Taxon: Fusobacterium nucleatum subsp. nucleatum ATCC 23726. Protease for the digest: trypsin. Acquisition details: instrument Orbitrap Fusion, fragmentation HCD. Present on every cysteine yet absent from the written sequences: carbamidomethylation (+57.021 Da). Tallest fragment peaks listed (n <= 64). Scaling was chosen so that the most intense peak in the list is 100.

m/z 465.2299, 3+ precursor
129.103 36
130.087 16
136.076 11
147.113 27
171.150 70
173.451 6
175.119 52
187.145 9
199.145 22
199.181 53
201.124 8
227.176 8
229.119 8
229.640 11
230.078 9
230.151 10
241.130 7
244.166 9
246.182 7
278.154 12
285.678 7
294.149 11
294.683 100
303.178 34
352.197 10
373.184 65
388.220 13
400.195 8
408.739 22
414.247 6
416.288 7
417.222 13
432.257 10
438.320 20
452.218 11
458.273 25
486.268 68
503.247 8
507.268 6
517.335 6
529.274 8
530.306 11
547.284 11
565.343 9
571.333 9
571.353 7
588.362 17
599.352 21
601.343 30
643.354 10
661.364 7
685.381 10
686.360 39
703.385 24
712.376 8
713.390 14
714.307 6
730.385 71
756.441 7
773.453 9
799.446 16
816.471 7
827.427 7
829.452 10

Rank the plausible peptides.
TRDILNNDGTM(ox)K (99%)

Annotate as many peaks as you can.
- y(1)-H2O, 129.103
- y(1)-NH3, 130.087
- y(1), 147.113
- y(2)-CH4SO, 230.151
- b(2)-NH3, 241.130
- y(2), 294.149
- b(3), 373.184
- y(4)-CH4SO, 388.220
- y(4), 452.218
- a(4), 458.273
- b(4), 486.268
- y(5)-CH4SO, 503.247
- a(5), 571.353
- b(5), 599.352
- b(6), 713.390
Looks chimeric with: VVEAINQR (2+, m/z 464.76): y(1) 175.119, b(2) 199.145, y(2) 303.178, y(3) 417.222, y(4) 530.306, y(5) 601.343, y(6) 730.385, y(7) 829.452